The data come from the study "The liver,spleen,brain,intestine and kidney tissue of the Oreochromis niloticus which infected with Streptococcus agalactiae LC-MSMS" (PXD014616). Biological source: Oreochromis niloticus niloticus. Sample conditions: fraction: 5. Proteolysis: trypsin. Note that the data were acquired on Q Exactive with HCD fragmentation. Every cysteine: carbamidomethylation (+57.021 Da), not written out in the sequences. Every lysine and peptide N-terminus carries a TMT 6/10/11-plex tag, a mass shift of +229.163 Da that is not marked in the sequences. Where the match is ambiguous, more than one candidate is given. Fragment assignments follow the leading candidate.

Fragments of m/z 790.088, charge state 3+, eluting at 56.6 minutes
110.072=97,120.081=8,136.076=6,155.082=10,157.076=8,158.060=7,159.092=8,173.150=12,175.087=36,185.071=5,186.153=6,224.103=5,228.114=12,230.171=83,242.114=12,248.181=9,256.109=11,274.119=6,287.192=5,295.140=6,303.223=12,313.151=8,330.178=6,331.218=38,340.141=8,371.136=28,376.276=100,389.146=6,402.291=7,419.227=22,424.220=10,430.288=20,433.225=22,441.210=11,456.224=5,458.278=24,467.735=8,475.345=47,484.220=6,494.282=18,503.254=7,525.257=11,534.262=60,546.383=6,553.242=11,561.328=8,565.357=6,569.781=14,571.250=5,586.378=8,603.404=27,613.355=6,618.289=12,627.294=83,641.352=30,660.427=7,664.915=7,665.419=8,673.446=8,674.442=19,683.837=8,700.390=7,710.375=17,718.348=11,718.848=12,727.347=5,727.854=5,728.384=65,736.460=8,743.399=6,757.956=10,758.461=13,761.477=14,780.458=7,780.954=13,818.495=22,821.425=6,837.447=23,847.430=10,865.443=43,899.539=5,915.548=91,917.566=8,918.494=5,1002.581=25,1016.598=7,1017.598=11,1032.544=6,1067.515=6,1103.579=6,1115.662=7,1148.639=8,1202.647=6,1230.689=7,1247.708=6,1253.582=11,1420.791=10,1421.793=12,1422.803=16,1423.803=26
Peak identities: 110.072 [Imm-H], 120.081 [Imm-F], 136.076 [Imm-Y], 155.082 [int PG], 159.092 [Imm-W], 224.103 [int SPG-18], 230.171 [whole tag], 242.114 [int SPG], 274.119 [int W[Oxidation]A], 303.223 [a1], 313.151 [int PGSA], 331.218 [b1], 340.141 [int HW[Oxidation]], 376.276 [y1], 389.146 [int W[Oxidation]AD], 424.220 [b5-18(2+)], 433.225 [b5(2+)], 441.210 [int PGSAQ], 458.278 [y7(2+)], 475.345 [y2], 494.282 [b2], 525.257 [b6-18(2+)], 534.262 [b6(2+)], 569.781 [b7(2+)], 586.378 [y3-17], 603.404 [y3], 613.355 [a3], 618.289 [b8-18(2+)], 627.294 [b8(2+)], 641.352 [b3], 674.442 [y4], 683.837 [b9(2+)], 700.390 [a4], 710.375 [b4-18], 718.348 [b10-18(2+)], 718.848 [b10-18(2+) M+1], 727.347 [b10(2+)], 727.854 [b10(2+) M+1], 728.384 [b4], 743.399 [y12-18(2+)], 761.477 [y5], 818.495 [y6], 837.447 [a5], 847.430 [b5-18], 865.443 [b5], 915.548 [y7], 1002.581 [y8], 1067.515 [b6], 1115.662 [y9], 1230.689 [y10], 1253.582 [b8]
Possible identities:
1. TYFSHW[Oxidation]ADLSPGSAQVK | fairly high
Modified residues: oxidation on W6; Molecular formula: C103[13C]8H164N24[15N]2O31; Bond coverage: 16 of 16; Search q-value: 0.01; Protein's organism: Oreochromis niloticus; Neutral mass: 2367.242 Da